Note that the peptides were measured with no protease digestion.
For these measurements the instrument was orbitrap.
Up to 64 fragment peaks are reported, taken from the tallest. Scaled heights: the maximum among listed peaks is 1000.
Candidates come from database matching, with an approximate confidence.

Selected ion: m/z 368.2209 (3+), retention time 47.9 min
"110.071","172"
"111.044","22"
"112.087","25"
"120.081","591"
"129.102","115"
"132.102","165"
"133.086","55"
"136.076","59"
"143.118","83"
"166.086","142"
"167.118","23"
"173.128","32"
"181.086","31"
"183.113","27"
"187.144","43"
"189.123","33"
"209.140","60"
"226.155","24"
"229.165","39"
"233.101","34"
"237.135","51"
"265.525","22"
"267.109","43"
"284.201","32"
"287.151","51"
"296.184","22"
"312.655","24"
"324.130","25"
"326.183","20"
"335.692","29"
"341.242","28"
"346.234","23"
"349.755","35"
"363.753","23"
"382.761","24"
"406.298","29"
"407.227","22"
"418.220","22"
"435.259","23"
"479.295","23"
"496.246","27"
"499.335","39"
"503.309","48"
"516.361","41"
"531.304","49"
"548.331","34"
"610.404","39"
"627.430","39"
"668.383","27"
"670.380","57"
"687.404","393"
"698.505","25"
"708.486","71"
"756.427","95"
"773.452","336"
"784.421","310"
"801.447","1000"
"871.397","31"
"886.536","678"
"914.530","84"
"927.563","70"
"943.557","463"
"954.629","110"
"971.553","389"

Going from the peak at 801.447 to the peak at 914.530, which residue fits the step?
The match is leucine or isoleucine (L/I): gap 113.083, residue mass 113.084.

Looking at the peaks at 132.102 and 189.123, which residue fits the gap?
Observed difference: 57.021. Matching residue: glycine (G). Residue mass: 57.021.

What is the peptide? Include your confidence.
FRNIRNLGI, near certain

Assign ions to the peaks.
801.447 b6; 886.536 a7; 120.081 immonium F; 943.557 a8; 687.404 b5; 971.553 b8; 773.452 a6; 784.421 b6-NH3; 132.102 y1; 914.530 b7; 670.380 b5-NH3; 287.151 b2-NH3; 531.304 b4; 503.309 a4; 189.123 y2; 335.692 b5-NH3^2+; 112.087 immonium R-NH3; 418.220 b3

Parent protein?
tRNA (guanine(27)-N(2))-dimethyltransferase (TRMT1L, Q7Z2T5), residues 386 to 394.

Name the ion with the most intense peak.
Peak at m/z 801.447, assigned b6: the first 6 residues (FRNIRN), charge 1+.

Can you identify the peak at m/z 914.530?
The peak at m/z 914.530 belongs to b7, i.e. the first 7 residues (FRNIRNL), charge 1+.